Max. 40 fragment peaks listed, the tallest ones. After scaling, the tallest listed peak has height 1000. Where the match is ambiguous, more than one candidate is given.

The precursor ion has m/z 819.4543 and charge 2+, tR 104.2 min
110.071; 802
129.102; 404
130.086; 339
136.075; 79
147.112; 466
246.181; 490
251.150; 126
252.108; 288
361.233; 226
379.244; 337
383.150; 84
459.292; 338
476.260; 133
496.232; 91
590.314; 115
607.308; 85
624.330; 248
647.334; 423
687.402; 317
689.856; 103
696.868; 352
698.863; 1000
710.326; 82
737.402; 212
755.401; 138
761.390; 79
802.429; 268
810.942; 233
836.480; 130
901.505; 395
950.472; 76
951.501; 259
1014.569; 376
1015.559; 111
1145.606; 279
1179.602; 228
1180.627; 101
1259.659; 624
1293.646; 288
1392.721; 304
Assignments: 110.071 is immonium H, 129.102 is y1-H2O, 130.086 is y1-NH3, 147.112 is y1, 246.181 is y2, 251.150 is internal-LH, 252.108 is internal-HN, 361.233 is b3-H2O, 379.244 is b3, 383.150 is internal-HNM, 459.292 is y4, 476.260 is b8++, 496.232 is internal-LHNM, 590.314 is b10++, 607.308 is b5-NH3, 624.330 is b5, 647.334 is b11++, 687.402 is y6, 689.856 is y12-H2O++, 696.868 is b12++, 698.863 is y12++, 737.402 is b6, 755.401 is y13++, 802.429 is y7, 810.942 is prec-NH3++, 836.480 is b7, 901.505 is y8, 951.501 is b8, 1014.569 is y9, 1145.606 is y10, 1179.602 is b10, 1259.659 is y11, 1293.646 is b11, 1392.721 is b12
Peptide call: KLHNMIVDLDNVVK (0.99)
Chemical formula: C72H124N20O21S
Neutral mass: 1636.894 Da

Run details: Sample: Homo sapiens. Experimental condition: material: cultured cells; method: SILAC triplex (light, medium, heavy), Q Exactive HCD DDA; mixed cell types: embryonic stem cells, embryonic stem cell-derived MSC, bone marrow-derived MSC; extract: chromatin-bound protein fraction; fraction: 7. The peptide ions were fragmented by HCD.